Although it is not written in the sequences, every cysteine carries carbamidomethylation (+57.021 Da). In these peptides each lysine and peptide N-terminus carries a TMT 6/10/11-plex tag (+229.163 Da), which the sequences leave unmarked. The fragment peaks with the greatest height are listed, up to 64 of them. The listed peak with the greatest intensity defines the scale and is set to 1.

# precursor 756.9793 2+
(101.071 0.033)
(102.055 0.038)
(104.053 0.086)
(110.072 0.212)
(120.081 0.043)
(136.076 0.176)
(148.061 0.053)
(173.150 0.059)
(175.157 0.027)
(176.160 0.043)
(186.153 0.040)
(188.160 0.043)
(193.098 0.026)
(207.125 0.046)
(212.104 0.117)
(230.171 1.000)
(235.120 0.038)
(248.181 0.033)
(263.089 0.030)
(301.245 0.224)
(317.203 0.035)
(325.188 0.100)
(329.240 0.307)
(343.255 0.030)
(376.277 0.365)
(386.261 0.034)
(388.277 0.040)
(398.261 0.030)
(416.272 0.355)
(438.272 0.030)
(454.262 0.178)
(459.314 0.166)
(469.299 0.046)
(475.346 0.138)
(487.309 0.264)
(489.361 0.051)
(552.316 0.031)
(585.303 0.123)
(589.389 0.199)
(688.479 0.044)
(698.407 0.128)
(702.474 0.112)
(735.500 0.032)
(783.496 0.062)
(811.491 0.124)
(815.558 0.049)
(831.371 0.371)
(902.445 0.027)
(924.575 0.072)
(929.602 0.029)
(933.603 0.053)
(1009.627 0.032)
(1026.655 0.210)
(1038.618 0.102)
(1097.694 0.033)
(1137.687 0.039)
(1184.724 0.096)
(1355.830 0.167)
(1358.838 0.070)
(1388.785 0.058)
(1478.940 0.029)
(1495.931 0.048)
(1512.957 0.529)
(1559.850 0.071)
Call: VSAPNLLNVK (prob. 99%)
Modifications: only the fixed ones
Formula: C63[13C]8H123N15[15N]2O18
Monoisotopic mass: 1511.9441 Da
Error: -0.0 ppm
Share of listed intensity explained: 67%
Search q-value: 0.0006
Taxon: Homo sapiens
Precursor neutral mass: 1511.944 Da
Peak annotations:
(101.071 0.033) [?]
(102.055 0.038) [?]
(104.053 0.086) [?]
(110.072 0.212) [?]
(120.081 0.043) [?]
(136.076 0.176) [?]
(148.061 0.053) [?]
(173.150 0.059) [?]
(175.157 0.027) [?]
(176.160 0.043) [?]
(186.153 0.040) [?]
(188.160 0.043) [?]
(193.098 0.026) [?]
(207.125 0.046) [?]
(212.104 0.117) [int(PN)]
(230.171 1.000) [intact tag]
(235.120 0.038) [?]
(248.181 0.033) [?]
(263.089 0.030) [?]
(301.245 0.224) [a(1)]
(317.203 0.035) [?]
(325.188 0.100) [int(PNL)]
(329.240 0.307) [b(1)]
(343.255 0.030) [?]
(376.277 0.365) [y(1)]
(386.261 0.034) [?]
(388.277 0.040) [a(2)]
(398.261 0.030) [b(2)-H2O]
(416.272 0.355) [b(2)]
(438.272 0.030) [int(PNLL)]
(454.262 0.178) [?]
(459.314 0.166) [a(3)]
(469.299 0.046) [b(3)-H2O]
(475.346 0.138) [y(2)]
(487.309 0.264) [b(3)]
(489.361 0.051) [?]
(552.316 0.031) [int(PNLLN)]
(585.303 0.123) [?]
(589.389 0.199) [y(3)]
(688.479 0.044) [?]
(698.407 0.128) [b(5)]
(702.474 0.112) [y(4)]
(735.500 0.032) [?]
(783.496 0.062) [a(6)]
(811.491 0.124) [b(6)]
(815.558 0.049) [y(5)]
(831.371 0.371) [?]
(902.445 0.027) [?]
(924.575 0.072) [b(7)]
(929.602 0.029) [y(6)]
(933.603 0.053) [?]
(1009.627 0.032) [y(7)-NH3]
(1026.655 0.210) [y(7)]
(1038.618 0.102) [b(8)]
(1097.694 0.033) [y(8)]
(1137.687 0.039) [b(9)]
(1184.724 0.096) [y(9)]
(1355.830 0.167) [?]
(1358.838 0.070) [?]
(1388.785 0.058) [?]
(1478.940 0.029) [?]
(1495.931 0.048) [?]
(1512.957 0.529) [precursor]
(1559.850 0.071) [?]

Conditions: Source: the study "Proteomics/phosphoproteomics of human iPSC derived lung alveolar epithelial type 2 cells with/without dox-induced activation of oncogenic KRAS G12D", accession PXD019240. Organism(s): Homo sapiens. Recorded for this sample: strain: iPSC line with NKX2-1 GFP and SFTPC tdTomato reporters; material: iPSC-derived alveolar epithelial type 2 cells; genotype: doxycycline-inducible KRAS G12D in AAVS1; extract: whole proteome; tmt mix: doxycycline vs vehicle. Proteolysis was carried out with trypsin. Data acquired on Q Exactive HF-X. Peaks come from MaxQuant's processed lists, in which most multiply charged fragments are given as 1+.